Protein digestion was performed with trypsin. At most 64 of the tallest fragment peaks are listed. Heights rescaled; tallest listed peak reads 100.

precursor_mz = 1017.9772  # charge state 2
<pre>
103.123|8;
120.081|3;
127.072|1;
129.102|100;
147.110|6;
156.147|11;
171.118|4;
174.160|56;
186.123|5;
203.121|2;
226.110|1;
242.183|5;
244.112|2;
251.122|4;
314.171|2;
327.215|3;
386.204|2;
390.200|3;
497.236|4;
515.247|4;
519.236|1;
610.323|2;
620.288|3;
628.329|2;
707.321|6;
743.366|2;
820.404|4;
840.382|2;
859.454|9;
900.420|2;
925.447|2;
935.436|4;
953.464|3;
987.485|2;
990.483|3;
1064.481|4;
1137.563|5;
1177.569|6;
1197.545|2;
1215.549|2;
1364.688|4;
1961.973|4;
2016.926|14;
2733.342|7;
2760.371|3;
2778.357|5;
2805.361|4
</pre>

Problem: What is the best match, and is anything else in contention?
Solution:
  EAGKEIDDLEDLSTENEK, 0.90

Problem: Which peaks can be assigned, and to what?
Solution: 129.102 [y1-H2O] | 386.204 [b4] | 390.200 [y3] | 497.236 [b5-H2O] | 515.247 [b5] | 519.236 [y4] | 610.323 [b6-H2O] | 620.288 [y5] | 628.329 [b6] | 707.321 [y6] | 743.366 [b7] | 820.404 [y7] | 840.382 [b8-H2O] | 935.436 [y8] | 953.464 [y17++] | 1064.481 [y9] | 1177.569 [y10] | 1197.545 [b11-H2O] | 1215.549 [b11]

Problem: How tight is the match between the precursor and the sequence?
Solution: The error is +6.0 ppm, given a calculated m/z of 1017.9711.